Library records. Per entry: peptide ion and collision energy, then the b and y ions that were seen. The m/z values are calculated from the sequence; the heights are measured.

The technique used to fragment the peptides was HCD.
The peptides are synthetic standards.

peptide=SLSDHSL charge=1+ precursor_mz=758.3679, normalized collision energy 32
201.123 14 b2
219.134 4 y2
356.193 61 y3
403.182 5 b4
471.220 19 y4
540.241 100 b5
558.252 37 y5
627.273 68 b6

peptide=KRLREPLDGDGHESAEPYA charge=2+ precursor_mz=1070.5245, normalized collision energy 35
253.118 29 y2
285.203 9 b2
350.171 53 y3
554.389 19 b4
590.825 31 b10(2+)
687.865 14 b12(2+)
752.387 32 b13(2+)
795.903 8 b14(2+)
831.421 12 b15(2+)
895.943 100 b16(2+)
903.384 9 y8
960.406 25 y9
1008.595 92 b8
1026.001 6 b18(2+)
1065.616 8 b9
1132.454 35 y11
1180.643 29 b10

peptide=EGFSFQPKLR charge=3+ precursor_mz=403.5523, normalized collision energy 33
175.119 10 y1
257.179 6 y4(2+)
288.203 5 y2
321.208 1 y5(2+)
394.742 6 y6(2+)
416.298 5 y3
438.259 23 y7(2+)
511.793 2 y8(2+)
513.351 100 y4
641.409 19 y5
788.478 4 y6
875.510 4 y7

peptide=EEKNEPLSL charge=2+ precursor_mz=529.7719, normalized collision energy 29
132.102 48 y1
219.134 100 y2
315.640 5 b5(2+)
332.218 2 y3
364.167 17 b6(2+)
387.187 3 b3
420.709 2 b7(2+)
429.271 17 y4
464.225 13 b8(2+)
501.230 6 b4
630.273 69 b5
727.326 13 b6
840.410 91 b7
927.442 32 b8

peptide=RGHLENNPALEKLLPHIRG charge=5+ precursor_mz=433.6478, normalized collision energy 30
176.098 2 b3(2+)
232.140 3 y2
232.640 2 b4(2+)
241.645 2 y4(2+)
290.172 9 y5(2+)
297.161 5 b5(2+)
345.224 8 y3
346.714 2 y6(2+)
351.189 17 b3
354.183 17 b6(2+)
392.580 2 y10(3+)
411.204 100 b7(2+)
416.259 2 y11(3+)
448.610 3 y12(3+)
459.731 7 b8(2+)
464.273 5 b4
467.303 8 y8(2+)
482.283 7 y4
495.249 4 b9(2+)
531.825 4 y9(2+)
579.336 47 y5
588.367 7 y10(2+)
593.315 4 b5
623.885 3 y11(2+)
672.411 3 y12(2+)
692.420 14 y6
707.358 4 b6
805.504 11 y7
821.401 5 b7
933.599 3 y8

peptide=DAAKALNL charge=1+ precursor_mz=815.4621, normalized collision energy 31
187.071 21 b2
246.145 6 y2
258.108 16 b3
386.203 32 b4
457.241 100 b5
558.361 25 y5
570.325 57 b6
629.398 7 y6
684.367 12 b7
700.435 4 y7

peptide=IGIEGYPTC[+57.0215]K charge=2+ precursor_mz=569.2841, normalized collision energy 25
147.113 7 y1
171.113 21 b2
284.197 22 b3
307.143 7 y2
408.191 4 y3
413.239 22 b4
427.689 3 y7(2+)
470.261 4 b5
484.231 28 y8(2+)
505.244 74 y4
512.742 4 y9(2+)
633.324 10 b6
668.307 19 y5
725.329 97 y6
854.371 100 y7
967.455 16 y8
991.455 3 b9
1024.477 64 y9

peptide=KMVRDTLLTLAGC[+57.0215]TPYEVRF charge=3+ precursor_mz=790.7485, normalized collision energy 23
166.086 9 y1
322.187 16 y2
405.711 20 y6(2+)
421.256 11 y3
456.235 7 y7(2+)
479.281 16 b8(2+)
529.805 43 b9(2+)
536.250 7 y8(2+)
550.298 5 y4
564.761 2 y9(2+)
586.347 66 b10(2+)
600.279 7 y10(2+)
621.866 98 b11(2+)
650.376 30 b12(2+)
656.821 7 y11(2+)
707.345 5 y12(2+)
713.362 5 y5
730.392 23 b13(2+)
731.387 5 b6
780.915 43 b14(2+)
810.414 100 y6
844.471 7 b7
911.462 32 y7
957.555 11 b8
975.495 7 b17(2+)
1025.029 7 b18(2+)
1058.603 11 b9
1071.493 20 y8
1121.572 5 y19(2+)
1128.514 70 y9
1171.687 5 b10
1199.551 30 y10
1242.724 5 b11
1299.745 5 b12
1312.635 5 y11

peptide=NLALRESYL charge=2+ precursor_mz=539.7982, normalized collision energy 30
132.102 12 y1
228.134 31 b2
295.165 7 y2
299.171 13 b3
392.719 1 b7(2+)
511.240 2 y4
568.357 2 b5
667.341 9 y5
697.399 2 b6
780.425 34 y6
784.431 12 b7
851.462 100 y7
947.495 13 b8
964.546 2 y8

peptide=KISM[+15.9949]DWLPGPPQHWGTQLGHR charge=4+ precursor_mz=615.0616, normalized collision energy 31
175.119 11 y1
242.186 2 b2
312.178 2 y2
369.199 6 y3
389.184 6 b6(2+)
471.909 13 y12(3+)
476.254 1 b4
477.749 2 y8(2+)
482.283 4 y4
523.267 25 y14(3+)
546.278 4 y9(2+)
591.281 10 b5
610.342 3 y5
658.834 12 y11(2+)
659.321 9 b17(3+)
707.360 54 y12(2+)
711.390 8 y6
735.871 26 y13(2+)
739.353 1 y19(3+)
768.411 16 y7
777.360 27 b6
784.397 100 y14(2+)
840.940 2 y15(2+)
845.414 2 b14(2+)
890.444 12 b7
954.490 10 y8
1091.549 5 y9
1219.608 2 y10
1316.661 6 y11

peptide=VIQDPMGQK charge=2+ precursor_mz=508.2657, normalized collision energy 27
147.113 7 y1
213.160 33 b2
280.647 4 y5(2+)
332.193 7 y3
341.218 6 b3
402.189 13 y7(2+)
456.245 4 b4
458.731 11 y8(2+)
463.233 2 y4
560.286 50 y5
675.313 35 y6
803.372 100 y7
916.456 10 y8